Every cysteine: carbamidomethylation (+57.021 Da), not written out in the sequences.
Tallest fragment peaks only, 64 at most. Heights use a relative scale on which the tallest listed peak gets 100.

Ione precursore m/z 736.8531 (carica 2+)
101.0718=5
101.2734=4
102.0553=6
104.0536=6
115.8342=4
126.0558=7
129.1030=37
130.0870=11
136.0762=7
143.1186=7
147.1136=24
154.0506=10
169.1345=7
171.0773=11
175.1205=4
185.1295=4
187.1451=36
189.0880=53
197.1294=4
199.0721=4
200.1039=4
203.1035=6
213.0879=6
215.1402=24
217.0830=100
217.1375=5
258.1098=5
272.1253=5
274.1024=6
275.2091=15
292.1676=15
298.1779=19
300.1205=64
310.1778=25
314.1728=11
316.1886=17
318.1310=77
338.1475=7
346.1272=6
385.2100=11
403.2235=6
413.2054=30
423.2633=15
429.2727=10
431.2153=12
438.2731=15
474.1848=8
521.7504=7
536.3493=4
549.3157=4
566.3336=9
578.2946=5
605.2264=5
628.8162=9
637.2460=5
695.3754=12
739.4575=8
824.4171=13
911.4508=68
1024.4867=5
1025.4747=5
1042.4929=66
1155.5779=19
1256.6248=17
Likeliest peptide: SETLMSEEQYKK (99%)
Modifications: none
Theoretical neutral mass: 1471.6865 Da
Matched intensity: 78%
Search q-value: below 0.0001
Observed mass: 1471.692 Da
Stretches of unproven order: S1-E2
Ions assigned: b2 217.0830, b3 318.1310, y7 911.4508, y8 1042.4929, b3-H2O 300.1205, a2 189.0880, y1-H2O 129.1030, internal-TL-CO 187.1451, b4-H2O 413.2054, internal-TL 215.1402, y1 147.1136, y9 1155.5779, y10 1256.6248, internal-YK 292.1676, y2 275.2091, y3 438.2731, y6 824.4171, b4 431.2153, y5 695.3754, y1-NH3 130.0870, y4 566.3336, y10++ 628.8162, internal-SEEQ 474.1848, Imm-Y 136.0762, y8++ 521.7504, internal-SEE 346.1272, Imm-M 104.0536, a4 403.2235, Imm-E 102.0553, y9++ 578.2946, y8-H2O 1024.4867, Imm-Q 101.0718, internal-EQ 258.1098, y8-NH3 1025.4747, internal-TL-H2O 197.1294, b2-H2O 199.0721

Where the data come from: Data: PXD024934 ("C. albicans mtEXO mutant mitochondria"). This sample is of Candida albicans origin. Experimental condition: material: isolated mitochondria; extract: FASP trypsin digest. Peptides were generated by digestion with trypsin. Fragmentation was carried out by HCD, with LTQ Orbitrap Elite as the instrument.